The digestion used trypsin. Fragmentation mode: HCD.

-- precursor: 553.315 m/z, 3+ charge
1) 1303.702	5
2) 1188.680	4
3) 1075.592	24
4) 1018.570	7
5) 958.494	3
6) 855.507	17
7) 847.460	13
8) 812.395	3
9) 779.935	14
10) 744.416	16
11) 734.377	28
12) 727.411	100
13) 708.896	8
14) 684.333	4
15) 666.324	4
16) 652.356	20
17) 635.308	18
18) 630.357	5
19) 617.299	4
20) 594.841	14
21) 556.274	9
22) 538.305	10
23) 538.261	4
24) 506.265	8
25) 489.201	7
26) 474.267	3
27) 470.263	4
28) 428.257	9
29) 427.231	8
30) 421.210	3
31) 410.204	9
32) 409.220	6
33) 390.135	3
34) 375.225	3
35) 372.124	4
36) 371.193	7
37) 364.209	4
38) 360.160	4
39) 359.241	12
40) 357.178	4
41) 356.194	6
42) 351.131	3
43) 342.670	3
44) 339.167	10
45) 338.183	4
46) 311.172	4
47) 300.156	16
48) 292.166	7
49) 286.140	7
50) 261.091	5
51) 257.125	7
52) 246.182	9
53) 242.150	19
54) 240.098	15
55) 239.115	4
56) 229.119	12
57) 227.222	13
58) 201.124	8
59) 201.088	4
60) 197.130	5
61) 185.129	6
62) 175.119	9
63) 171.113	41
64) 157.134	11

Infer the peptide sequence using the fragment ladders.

For the precursor at m/z 553.315 in charge state 3+, the neutral mass is 1656.923 Da.

The y ions, taken from the C-terminus, build up from water plus a proton (19.018):
y1 175.119: +156.101 = R
y3 359.241: +184.122 = a gap consistent with A + L/I
y4 474.267: +115.026 = D
y(n) 630.357: +156.090 = a gap consistent with R, or G + V
y(n) 727.411: +97.054 = P
y(n) 855.507: +128.096 = K
y(n) 1018.570: +163.063 = Y
y(n) 1075.592: +57.022 = G
y(n) 1188.680: +113.088 = L/I
y(n) 1303.702: +115.022 = D
Subtract the last y ion from the whole peptide (MH+): 354.23 = a gap, not read here

b series, N-terminal residue first, counted from a proton (1.007):
b2 171.113: +170.106 = a gap consistent with A + V, or G + L/I
b3 242.150: +71.037 = A
b5 470.263: +228.113 = a gap consistent with D + L/I, or E + V, or M + P

The complement of y 1303.702 lies 113.09 from b 242.150: L/I

What the steps support is (170.106 Da)ALDLGYKP(156.090 Da)D(184.122 Da)R; they leave the rest open. Read L as L or I.

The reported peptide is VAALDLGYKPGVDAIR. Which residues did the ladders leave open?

VA weighs 170.106, for the gap of 170.106.
GV weighs 156.090, for the gap of 156.090.
AI weighs 184.121, for the gap of 184.122.
The whole peptide comes to 1656.920 Da, against 1656.923 measured.

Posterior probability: 99%
Fragment matches: 157.134 int(AL-CO); 171.113 b2; 175.119 y1; 185.129 int(AL); 201.124 int(LD-CO); 229.119 int(LD); 242.150 b3; 286.140 int(DLG); 292.166 int(YK); 300.156 int(ALD); 359.241 y3; 364.209 y7²⁺; 371.193 int(AALD); 428.257 y8²⁺; 470.263 b5; 474.267 y4; 538.305 y10²⁺; 594.841 y11²⁺; 630.357 y6; 652.356 y12²⁺; 708.896 y13²⁺; 727.411 y7; 744.416 y14²⁺; 779.935 y15²⁺; 855.507 y8; 1018.570 y9; 1075.592 y10; 1188.680 y11; 1303.702 y12